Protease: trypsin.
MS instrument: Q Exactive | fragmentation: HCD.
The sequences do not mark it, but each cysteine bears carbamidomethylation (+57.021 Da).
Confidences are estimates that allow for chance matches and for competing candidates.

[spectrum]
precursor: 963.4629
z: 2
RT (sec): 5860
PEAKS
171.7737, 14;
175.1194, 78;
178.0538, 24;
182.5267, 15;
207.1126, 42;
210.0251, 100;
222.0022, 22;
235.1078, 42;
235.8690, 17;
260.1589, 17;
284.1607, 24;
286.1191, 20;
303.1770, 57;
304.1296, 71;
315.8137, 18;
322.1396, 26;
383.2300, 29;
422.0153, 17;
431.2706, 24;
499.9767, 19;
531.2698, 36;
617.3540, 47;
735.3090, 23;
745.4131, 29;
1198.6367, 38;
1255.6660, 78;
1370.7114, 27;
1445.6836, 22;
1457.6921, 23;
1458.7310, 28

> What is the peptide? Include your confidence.
FSSFSDGPNELQWKQR
Confidence in the match: confident

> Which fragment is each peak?
y1 = 175.12, y2 = 303.18, y3 = 431.27, y4 = 617.35, y5 = 745.41, y9 = 1198.64, y10 = 1255.67, b2 = 235.11, b3 = 322.14, b3-H2O = 304.13, a2 = 207.11